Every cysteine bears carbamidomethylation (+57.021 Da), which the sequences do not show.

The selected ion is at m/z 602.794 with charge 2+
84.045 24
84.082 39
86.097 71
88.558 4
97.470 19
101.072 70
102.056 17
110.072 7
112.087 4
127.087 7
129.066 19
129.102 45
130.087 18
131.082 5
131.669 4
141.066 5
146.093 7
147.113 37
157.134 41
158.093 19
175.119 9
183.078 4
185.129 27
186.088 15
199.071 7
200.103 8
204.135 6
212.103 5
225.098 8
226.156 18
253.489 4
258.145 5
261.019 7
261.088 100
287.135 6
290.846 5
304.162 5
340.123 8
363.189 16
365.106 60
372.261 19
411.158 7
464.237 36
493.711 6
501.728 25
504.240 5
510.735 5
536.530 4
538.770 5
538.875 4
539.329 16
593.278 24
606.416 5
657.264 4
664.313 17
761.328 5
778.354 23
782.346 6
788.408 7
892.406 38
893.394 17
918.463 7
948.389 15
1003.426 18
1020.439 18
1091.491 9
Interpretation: LAQNNAETSEK
P(correct): 99%
Formula: C48H81N15O21
Monoisotopic mass: 1203.5731 Da
Matched intensity: 54%
Bond coverage: 9 of 10
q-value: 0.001
Precursor neutral mass: 1203.573 Da
Fragment annotation: 84.05 immonium E-H2O, 84.08 immonium K-NH3, 86.10 immonium L/I, 101.07 immonium Q, 102.06 immonium E, 129.10 y1-H2O, 130.09 y1-NH3, 147.11 y1, 157.13 a2, 185.13 b2, 258.15 y2-H2O, 363.19 y3, 464.24 y4, 501.73 y9-H2O 2+, 510.74 y9 2+, 593.28 y5, 664.31 y6, 761.33 y7-NH3, 778.35 y7, 892.41 y8, 1003.43 y9-NH3, 1091.49 y10

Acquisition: This sample is of Mus musculus origin. Digested with trypsin. Fragmentation: HCD; instrument: Q Exactive Plus.